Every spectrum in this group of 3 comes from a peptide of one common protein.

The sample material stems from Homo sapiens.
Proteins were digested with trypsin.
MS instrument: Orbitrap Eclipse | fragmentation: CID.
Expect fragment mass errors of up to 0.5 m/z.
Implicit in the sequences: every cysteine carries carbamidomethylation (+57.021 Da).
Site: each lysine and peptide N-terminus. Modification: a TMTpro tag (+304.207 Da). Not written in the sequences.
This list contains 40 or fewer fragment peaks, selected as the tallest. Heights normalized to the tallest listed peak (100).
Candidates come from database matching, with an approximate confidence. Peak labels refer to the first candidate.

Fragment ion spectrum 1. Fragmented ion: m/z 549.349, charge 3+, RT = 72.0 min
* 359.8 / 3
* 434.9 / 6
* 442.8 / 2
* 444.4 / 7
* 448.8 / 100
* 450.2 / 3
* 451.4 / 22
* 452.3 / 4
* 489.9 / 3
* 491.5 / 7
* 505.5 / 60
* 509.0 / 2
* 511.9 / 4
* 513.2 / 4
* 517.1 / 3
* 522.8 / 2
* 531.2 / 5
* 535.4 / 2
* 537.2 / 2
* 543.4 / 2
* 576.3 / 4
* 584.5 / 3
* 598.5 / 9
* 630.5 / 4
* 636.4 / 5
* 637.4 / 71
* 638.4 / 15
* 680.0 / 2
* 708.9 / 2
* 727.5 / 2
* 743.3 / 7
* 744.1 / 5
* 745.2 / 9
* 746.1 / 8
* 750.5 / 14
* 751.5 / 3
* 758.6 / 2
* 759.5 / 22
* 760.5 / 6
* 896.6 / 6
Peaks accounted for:
451.4,y1 +K
637.4,y2 +W
750.5,y3 +I
444.4,y4²⁺ +H
630.5,b3 +LLV
759.5,b4 +E
896.6,b5 +H
448.8,b5²⁺
505.5,b6²⁺ +I
598.5,b7²⁺ +W
452.3,y1 isotope
638.4,y2 isotope
751.5,y3 isotope
760.5,b4 isotope
First choice: LLVEHIWK
Confidence: secure

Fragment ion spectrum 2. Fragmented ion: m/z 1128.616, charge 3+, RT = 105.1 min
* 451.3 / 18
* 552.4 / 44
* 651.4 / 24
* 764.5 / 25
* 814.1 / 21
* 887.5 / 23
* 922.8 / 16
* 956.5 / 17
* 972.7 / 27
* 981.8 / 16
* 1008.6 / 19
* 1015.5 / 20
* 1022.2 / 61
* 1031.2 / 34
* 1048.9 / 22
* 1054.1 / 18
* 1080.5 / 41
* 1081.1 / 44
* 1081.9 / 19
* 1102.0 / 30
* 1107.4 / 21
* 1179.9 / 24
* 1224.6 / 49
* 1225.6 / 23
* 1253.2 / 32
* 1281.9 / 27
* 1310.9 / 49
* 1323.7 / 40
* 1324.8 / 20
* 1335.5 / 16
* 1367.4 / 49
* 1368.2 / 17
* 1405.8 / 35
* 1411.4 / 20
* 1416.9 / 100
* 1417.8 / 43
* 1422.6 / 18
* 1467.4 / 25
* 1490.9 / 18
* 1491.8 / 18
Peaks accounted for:
451.3,y1 +K
552.4,y2 +T
651.4,y3 +V
764.5,y4 +L
1008.6,y6 +ED
1224.6,y8 +SE
1323.7,y9 +V
1054.1,y16²⁺
1335.5,y21²⁺
1490.9,y24²⁺ +PTL
956.5,b6
814.1,b12²⁺
887.5,b13²⁺ +F
981.8,b15²⁺ +ST
1031.2,b16²⁺ +V
1080.5,b17²⁺ +V
1253.2,b20²⁺ +SEE
1310.9,b21²⁺ +D
1367.4,b22²⁺ +L
1416.9,b23²⁺ +V
1467.4,b24²⁺ +T
1405.8,y10-NH3
972.7,b15-H2O²⁺
1022.2,b16-H2O²⁺
1179.9,b19-H2O²⁺
1225.6,y8 isotope
1324.8,y9 isotope
First choice: VPTLLQHLASM[+15.9949]DFSTVVSEEDLVTK
Confidence: secure

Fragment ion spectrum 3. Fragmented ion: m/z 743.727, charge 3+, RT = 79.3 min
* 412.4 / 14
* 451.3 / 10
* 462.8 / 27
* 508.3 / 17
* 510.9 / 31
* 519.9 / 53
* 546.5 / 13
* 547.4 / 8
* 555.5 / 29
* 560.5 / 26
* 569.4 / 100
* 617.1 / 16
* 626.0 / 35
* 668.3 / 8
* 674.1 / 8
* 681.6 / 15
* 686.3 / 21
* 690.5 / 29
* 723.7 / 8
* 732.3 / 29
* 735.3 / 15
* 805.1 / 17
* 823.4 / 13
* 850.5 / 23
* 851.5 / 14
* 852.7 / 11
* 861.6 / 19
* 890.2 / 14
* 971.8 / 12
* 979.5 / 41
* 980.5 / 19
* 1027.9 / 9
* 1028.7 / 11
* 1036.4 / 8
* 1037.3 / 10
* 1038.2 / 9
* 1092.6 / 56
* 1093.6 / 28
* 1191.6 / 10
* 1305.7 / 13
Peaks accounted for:
451.3,y3 +YLR
508.3,y4 +G
735.3,y6 +NI
850.5,y7 +D
979.5,y8 +E
1092.6,y9 +L
1191.6,y10 +V
1305.7,y11 +N
686.3,b3 +FSF
823.4,b4 +H
412.4,b4²⁺
462.8,b5²⁺ +T
519.9,b6²⁺ +N
569.4,b7²⁺ +V
626.0,b8²⁺ +L
690.5,b9²⁺ +E
805.1,b11²⁺ +DN
861.6,b12²⁺ +I
890.2,b13²⁺ +G
971.8,b14²⁺ +Y
1027.9,b15²⁺ +L
668.3,b3-H2O
510.9,b6-H2O²⁺
617.1,b8-H2O²⁺
851.5,y7 isotope
980.5,y8 isotope
1093.6,y9 isotope
First choice: FSFHTNVLEDNIGYLR
Confidence: secure

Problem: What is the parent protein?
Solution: Retinol-binding protein 3 (RBP3, P10745).

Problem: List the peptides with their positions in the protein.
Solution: VPTLLQHLASMDFSTVVSEEDLVTK (347-371), FSFHTNVLEDNIGYLR (1031-1046), LLVEHIWK (1062-1069).

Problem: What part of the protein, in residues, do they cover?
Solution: In residues: 49 of 1247, or 4%.